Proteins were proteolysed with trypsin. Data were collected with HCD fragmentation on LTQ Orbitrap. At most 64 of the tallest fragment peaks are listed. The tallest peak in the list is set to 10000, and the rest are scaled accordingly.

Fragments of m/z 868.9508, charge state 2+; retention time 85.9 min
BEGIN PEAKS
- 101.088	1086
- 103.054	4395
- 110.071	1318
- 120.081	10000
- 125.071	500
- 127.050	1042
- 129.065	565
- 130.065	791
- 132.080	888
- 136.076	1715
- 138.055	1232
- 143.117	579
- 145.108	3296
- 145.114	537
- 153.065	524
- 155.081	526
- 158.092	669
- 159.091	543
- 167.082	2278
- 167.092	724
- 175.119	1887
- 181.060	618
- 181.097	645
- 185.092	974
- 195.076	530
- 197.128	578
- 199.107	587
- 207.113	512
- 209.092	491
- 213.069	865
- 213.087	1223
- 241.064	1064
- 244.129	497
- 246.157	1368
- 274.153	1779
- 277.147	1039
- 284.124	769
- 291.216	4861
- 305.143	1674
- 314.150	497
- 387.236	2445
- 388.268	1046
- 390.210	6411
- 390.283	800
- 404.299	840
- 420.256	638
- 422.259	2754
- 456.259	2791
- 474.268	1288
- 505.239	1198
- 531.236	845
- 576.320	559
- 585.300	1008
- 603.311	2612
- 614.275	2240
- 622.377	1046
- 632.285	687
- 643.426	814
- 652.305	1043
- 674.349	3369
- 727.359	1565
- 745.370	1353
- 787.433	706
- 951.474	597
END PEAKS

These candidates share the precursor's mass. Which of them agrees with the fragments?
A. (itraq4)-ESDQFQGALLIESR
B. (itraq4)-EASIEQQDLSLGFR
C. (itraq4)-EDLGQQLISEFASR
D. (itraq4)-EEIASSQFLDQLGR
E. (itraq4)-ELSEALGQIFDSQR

(itraq4)-ELSEALGQIFDSQR, choice E. Per candidate, the matched b and y ions number 2 for A, 3 for B, 2 for C, 3 for D and 10 for E.

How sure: almost certain
Peaks accounted for:
120.081 immonium F
145.108 tag ion
158.092 y1-NH3
175.119 y1
246.157 a1
274.153 b1
387.236 b2
390.210 y3
456.259 b3-H2O
474.268 b3
505.239 y4
585.300 b4-H2O
603.311 b4
652.305 y5
674.349 b5
787.433 b6